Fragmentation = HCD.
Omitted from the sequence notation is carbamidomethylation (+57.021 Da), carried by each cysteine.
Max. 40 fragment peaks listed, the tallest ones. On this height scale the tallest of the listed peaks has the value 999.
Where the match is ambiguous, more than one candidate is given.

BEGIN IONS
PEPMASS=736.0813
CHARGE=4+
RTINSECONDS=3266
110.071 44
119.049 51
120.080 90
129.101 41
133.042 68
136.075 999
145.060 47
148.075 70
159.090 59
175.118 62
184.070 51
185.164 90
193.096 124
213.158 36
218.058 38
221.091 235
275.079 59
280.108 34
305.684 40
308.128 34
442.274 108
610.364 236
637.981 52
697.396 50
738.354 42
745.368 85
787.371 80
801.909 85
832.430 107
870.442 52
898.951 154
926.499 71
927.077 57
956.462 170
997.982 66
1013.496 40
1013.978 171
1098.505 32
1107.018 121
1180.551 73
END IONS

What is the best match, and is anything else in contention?
  YGSGGCFWDN[Deamidated]GHLYREDQTSPAPGLR	99%

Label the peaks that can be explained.
110.07 = imm(H) | 120.08 = imm(F) | 133.04 = imm(C(cam)) | 136.08 = imm(Y) | 145.06 = internal GS | 159.09 = imm(W) | 175.12 = y1+ | 193.10 = a2+ | 218.06 = internal GC | 221.09 = b2+ | 275.08 = internal GGC | 305.68 = y6++ | 442.27 = y4+ | 610.36 = y6+ | 637.98 = y17+++ | 697.40 = y7+ | 738.35 = y19+++ | 745.37 = y13++ | 787.37 = y20+++ | 801.91 = y14++ | 870.44 = y15++ | 898.95 = y16++ | 926.50 = y9+ | 956.46 = y17++ | 1013.98 = y18++ | 1098.51 = y19-NH3++ | 1107.02 = y19++ | 1180.55 = y20++

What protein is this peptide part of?
Phosphoinositide-3-kinase-interacting protein 1 (PIK3IP1, Q96FE7), residues 20 to 45.

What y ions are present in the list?
y1, y4, y6, y7, y9, y13, y14, y15, y16, y17, y18, y19 and y20.